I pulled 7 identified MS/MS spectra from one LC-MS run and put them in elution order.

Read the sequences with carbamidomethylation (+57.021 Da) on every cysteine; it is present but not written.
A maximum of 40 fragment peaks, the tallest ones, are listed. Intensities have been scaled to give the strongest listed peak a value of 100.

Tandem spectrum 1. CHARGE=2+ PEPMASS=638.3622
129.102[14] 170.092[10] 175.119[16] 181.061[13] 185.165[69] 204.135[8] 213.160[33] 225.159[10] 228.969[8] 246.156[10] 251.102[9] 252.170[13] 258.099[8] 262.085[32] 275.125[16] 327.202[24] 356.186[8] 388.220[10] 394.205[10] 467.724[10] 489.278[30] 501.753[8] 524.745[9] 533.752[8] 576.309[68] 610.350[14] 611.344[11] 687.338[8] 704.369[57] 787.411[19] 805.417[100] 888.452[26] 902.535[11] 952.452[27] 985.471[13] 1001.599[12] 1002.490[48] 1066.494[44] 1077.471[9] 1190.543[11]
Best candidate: HHVLVVGTTGAGK
Conf.: probable
Calculated mass: 1274.7095 Da
Error: +0.3 ppm
Intensity explained: 8%
Cleavages seen: 3 of 12
Order not fixed by the main ion series: L4-A11, G12-K13
Matched peaks:
| m/z | ion |
|---|---|
| 204.135 | y2 |
| 902.535 | y10 |
| 1001.599 | y11 |
| 275.125 | b2 |
| 129.102 | y1-H2O |
| 356.186 | b3-H2O |

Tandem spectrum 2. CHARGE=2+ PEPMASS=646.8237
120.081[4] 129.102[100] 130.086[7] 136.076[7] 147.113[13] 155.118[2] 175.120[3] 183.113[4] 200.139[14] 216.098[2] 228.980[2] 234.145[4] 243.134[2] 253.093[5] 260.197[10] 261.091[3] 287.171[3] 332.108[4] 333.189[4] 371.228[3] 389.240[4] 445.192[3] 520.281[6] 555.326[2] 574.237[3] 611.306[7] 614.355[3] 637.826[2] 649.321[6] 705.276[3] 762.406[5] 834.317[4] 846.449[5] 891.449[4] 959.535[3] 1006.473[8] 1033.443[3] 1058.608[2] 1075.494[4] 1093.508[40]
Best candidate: AKSDEIEMELK
Conf.: confident
Calculated mass: 1291.6330 Da
Error: -0.1 ppm
Intensity explained: 80%
Cleavages seen: 10 of 10
Order not fixed by the main ion series: none
Matched peaks:
| m/z | ion |
|---|---|
| 147.113 | y1 |
| 260.197 | y2 |
| 389.240 | y3 |
| 520.281 | y4 |
| 649.321 | y5 |
| 762.406 | y6 |
| 891.449 | y7 |
| 1006.473 | y8 |
| 1093.508 | y9 |
| 611.306 | y10^2+ |
| 200.139 | b2 |
| 287.171 | b3 |
| 1033.443 | b9 |
| 129.102 | y1-H2O |
| 130.086 | y1-NH3 |
| 371.228 | y3-H2O |
| 1075.494 | y9-H2O |
| 183.113 | b2-NH3 |
| 243.134 | internal EI |
| 261.091 | internal EM |
| 332.108 | internal SDE |
| 445.192 | internal SDEI |

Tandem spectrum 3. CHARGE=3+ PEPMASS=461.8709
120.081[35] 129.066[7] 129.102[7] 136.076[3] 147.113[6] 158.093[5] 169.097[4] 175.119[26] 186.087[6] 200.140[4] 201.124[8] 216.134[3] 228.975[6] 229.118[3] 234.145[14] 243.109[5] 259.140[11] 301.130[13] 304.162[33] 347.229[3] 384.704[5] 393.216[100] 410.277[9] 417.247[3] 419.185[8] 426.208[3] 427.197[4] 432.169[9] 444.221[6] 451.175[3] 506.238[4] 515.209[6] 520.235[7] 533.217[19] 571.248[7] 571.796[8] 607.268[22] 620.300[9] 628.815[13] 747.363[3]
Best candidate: YHMTPFSTDER
Conf.: confident
Calculated mass: 1382.5925 Da
Error: -1.2 ppm
Intensity explained: 41%
Cleavages seen: 8 of 10
Order not fixed by the main ion series: Y1-H2, P5-F6
Matched peaks:
| m/z | ion |
|---|---|
| 175.119 | y1 |
| 304.162 | y2 |
| 419.185 | y3 |
| 520.235 | y4 |
| 607.268 | y5 |
| 301.130 | b2 |
| 432.169 | b3 |
| 533.217 | b4 |
| 158.093 | y1-NH3 |
| 515.209 | b4-H2O |
| 120.081 | immonium F |
| 136.076 | immonium Y |

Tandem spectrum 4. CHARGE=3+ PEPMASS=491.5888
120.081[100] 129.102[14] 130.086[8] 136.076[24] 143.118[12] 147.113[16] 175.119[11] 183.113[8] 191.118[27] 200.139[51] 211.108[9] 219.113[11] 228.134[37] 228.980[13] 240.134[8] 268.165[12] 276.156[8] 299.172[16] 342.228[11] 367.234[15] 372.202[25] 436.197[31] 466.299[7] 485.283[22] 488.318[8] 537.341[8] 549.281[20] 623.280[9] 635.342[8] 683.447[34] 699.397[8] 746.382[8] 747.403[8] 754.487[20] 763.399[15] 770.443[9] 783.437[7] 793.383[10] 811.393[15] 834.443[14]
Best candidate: EVSHSTLGILGM[+15.9949]GR
Conf.: probable
Calculated mass: 1471.7453 Da
Error: -0.5 ppm
Intensity explained: 22%
Cleavages seen: 4 of 13
Order not fixed by the main ion series: E1-G8, G11-G13
Matched peaks:
| m/z | ion |
|---|---|
| 175.119 | y1 |
| 436.197 | y4 |
| 549.281 | y5 |
| 811.393 | b8 |
| 372.202 | y4-CH4SO |
| 485.283 | y5-CH4SO |
| 211.108 | b2-H2O |
| 623.280 | b6-H2O |
| 793.383 | b8-H2O |

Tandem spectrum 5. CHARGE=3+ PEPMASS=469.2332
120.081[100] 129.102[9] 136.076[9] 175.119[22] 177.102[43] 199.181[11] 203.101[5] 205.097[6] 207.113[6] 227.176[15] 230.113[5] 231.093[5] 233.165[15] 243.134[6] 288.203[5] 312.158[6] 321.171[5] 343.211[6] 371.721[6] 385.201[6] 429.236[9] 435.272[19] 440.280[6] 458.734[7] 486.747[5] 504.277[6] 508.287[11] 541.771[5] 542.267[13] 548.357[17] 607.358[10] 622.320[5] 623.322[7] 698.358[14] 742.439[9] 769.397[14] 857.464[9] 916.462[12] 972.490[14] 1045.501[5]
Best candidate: GFTQDDGHIFLR
Conf.: confident
Calculated mass: 1404.6786 Da
Error: -0.6 ppm
Intensity explained: 60%
Cleavages seen: 9 of 11
Order not fixed by the main ion series: G1-F2, T3-Q4
Matched peaks:
| m/z | ion |
|---|---|
| 175.119 | y1 |
| 288.203 | y2 |
| 435.272 | y3 |
| 548.357 | y4 |
| 343.211 | y5^2+ |
| 742.439 | y6 |
| 371.721 | y6^2+ |
| 857.464 | y7 |
| 429.236 | y7^2+ |
| 972.490 | y8 |
| 486.747 | y8^2+ |
| 205.097 | b2 |
| 541.771 | y9-H2O^2+ |
| 542.267 | y9-NH3^2+ |
| 177.102 | a2 |
| 230.113 | internal TQ |
| 120.081 | immonium F |
Probably co-isolated: LFTEFAGHELSR/3 at m/z 469.57, with y4 504.277, y6 698.358, y7 769.397, y8 916.462, y9 1045.501

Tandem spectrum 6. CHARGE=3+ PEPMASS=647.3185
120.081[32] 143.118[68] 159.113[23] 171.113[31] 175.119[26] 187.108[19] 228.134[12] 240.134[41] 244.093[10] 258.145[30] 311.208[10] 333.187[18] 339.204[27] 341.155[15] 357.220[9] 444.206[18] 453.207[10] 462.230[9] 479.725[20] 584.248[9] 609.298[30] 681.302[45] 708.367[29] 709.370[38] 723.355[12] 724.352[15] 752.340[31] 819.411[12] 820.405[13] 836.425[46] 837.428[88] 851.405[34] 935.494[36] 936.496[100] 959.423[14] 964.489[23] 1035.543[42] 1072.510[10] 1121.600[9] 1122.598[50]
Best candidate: QDLFYTHAIVAPMYDR
Conf.: confident
Calculated mass: 1938.9298 Da
Error: +2.0 ppm
Intensity explained: 27%
Cleavages seen: 8 of 15
Order not fixed by the main ion series: Q1-D2, L3-A8, Y14-D15
Matched peaks:
| m/z | ion |
|---|---|
| 175.119 | y1 |
| 453.207 | y3 |
| 584.248 | y4 |
| 681.302 | y5 |
| 341.155 | y5^2+ |
| 752.340 | y6 |
| 851.405 | y7 |
| 964.489 | y8 |
| 244.093 | b2 |
| 444.206 | b7-H2O^2+ |
| 959.423 | b8-NH3 |
| 479.725 | b8-H2O^2+ |
| 1072.510 | b9-NH3 |
| 120.081 | immonium F |

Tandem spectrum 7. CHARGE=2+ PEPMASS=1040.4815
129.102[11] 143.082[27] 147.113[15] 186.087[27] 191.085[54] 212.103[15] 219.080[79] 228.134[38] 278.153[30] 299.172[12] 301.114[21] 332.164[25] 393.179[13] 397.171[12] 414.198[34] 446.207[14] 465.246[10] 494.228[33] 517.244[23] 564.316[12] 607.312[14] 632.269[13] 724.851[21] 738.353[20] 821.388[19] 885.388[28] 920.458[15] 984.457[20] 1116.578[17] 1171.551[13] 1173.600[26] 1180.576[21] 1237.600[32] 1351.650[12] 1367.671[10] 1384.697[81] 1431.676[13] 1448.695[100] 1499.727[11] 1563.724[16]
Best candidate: SMLNADPNGPVVM[+15.9949]MITDMK
Conf.: probable
Calculated mass: 2078.9509 Da
Error: -1.2 ppm
Intensity explained: 94%
Cleavages seen: 16 of 18
Order not fixed by the main ion series: S1-M2, P10-V11
Matched peaks:
| m/z | ion |
|---|---|
| 147.113 | y1 |
| 278.153 | y2 |
| 393.179 | y3 |
| 494.228 | y4 |
| 607.312 | y5 |
| 738.353 | y6 |
| 885.388 | y7 |
| 984.457 | y8 |
| 1180.576 | y10 |
| 1237.600 | y11 |
| 1351.650 | y12 |
| 1448.695 | y13 |
| 724.851 | y13^2+ |
| 1563.724 | y14 |
| 219.080 | b2 |
| 332.164 | b3 |
| 446.207 | b4 |
| 517.244 | b5 |
| 632.269 | b6 |
| 129.102 | y1-H2O |
| 821.388 | y7-CH4SO |
| 920.458 | y8-CH4SO |
| 1116.578 | y10-CH4SO |
| 1173.600 | y11-CH4SO |
| 1384.697 | y13-CH4SO |
| 1431.676 | y13-NH3 |
| 1499.727 | y14-CH4SO |
| 191.085 | a2 |
| 186.087 | internal NA |
| 212.103 | internal PN |
| 228.134 | internal LN |
| 299.172 | internal LNA |
| 301.114 | internal NAD |
| 414.198 | internal LNAD |
| 465.246 | internal PNGPV |
| 564.316 | internal PNGPVV |

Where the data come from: Experimental condition: organism: Metallosphaera javensis; material: whole cells; treatment: none (host monoculture). The proteins were cleaved with trypsin. Measured on Orbitrap Exploris 480 (HCD).